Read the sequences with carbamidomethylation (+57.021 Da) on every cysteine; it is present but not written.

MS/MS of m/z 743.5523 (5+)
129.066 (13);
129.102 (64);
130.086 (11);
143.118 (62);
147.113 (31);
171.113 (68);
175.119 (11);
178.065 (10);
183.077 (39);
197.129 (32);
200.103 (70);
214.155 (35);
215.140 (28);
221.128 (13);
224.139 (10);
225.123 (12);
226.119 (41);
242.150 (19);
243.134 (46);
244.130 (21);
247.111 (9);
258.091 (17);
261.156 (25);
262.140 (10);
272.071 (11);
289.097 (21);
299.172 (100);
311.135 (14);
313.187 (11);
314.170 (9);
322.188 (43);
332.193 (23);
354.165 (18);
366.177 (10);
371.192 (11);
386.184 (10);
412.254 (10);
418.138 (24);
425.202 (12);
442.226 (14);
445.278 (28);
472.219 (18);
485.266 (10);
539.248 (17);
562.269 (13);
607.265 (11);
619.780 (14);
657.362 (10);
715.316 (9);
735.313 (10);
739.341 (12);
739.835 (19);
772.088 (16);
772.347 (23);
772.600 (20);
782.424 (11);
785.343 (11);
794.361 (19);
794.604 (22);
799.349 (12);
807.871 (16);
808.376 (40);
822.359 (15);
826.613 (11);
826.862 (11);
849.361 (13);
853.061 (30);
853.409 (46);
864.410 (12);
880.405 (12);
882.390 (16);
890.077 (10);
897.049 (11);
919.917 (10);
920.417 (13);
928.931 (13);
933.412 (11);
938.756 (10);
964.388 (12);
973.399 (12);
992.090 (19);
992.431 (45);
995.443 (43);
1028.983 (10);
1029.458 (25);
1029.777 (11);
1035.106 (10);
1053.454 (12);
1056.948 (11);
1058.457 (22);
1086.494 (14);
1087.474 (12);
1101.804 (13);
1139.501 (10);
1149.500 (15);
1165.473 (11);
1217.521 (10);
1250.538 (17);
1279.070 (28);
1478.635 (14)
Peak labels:
m/z 299.172: b3
m/z 171.113: b2
m/z 129.102: y1-H2O
m/z 143.118: a2
m/z 808.376: y14²⁺
m/z 147.113: y1
m/z 853.061: y22³⁺
m/z 445.278: y4
m/z 261.156: y2
m/z 418.138: internal CQE
m/z 332.193: y3
m/z 1058.457: y27³⁺
m/z 244.130: y2-NH3
m/z 739.835: y13²⁺
m/z 1250.538: y11
m/z 539.248: y14³⁺
m/z 1149.500: y10
m/z 1478.635: y25-H2O²⁺
m/z 1086.494: y19²⁺
m/z 442.226: internal AQLE
m/z 928.931: y16²⁺
m/z 849.361: y7
m/z 920.417: b16-H2O²⁺
m/z 799.349: y14-H2O²⁺
m/z 964.388: y8
m/z 371.192: internal QLE
m/z 313.187: internal AQL
m/z 130.086: y1-NH3
m/z 1028.983: y18²⁺
m/z 412.254: b4
m/z 386.184: internal PCK
m/z 919.917: y16-H2O²⁺
m/z 1139.501: b10-H2O
m/z 366.177: internal IHD
m/z 938.756: y24³⁺
m/z 314.170: internal LEA
Peptide matches:
#1 VAQLEAQCQEPCKDTVQIHDITGKDCQ(deam)DIANK: fairly confident
Modifications: deamidation on Q27; Formula: C152H249N45O57S3; Calculated monoisotopic mass: 3712.7131 Da; Mass error: +3.2 ppm; Protein: Fibrinogen gamma chain (FGG, P02679); Protein's organism: Homo sapiens

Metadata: Source organism: Homo sapiens. The sample: clinical group: histologically normal; time: fetal; material: liver; extract: basic reversed-phase peptide fractionation; method: basic reversed-phase fractionation, LTQ Orbitrap Elite; fraction: 30. Digestion was done with trypsin. Which fragmentation method? HCD.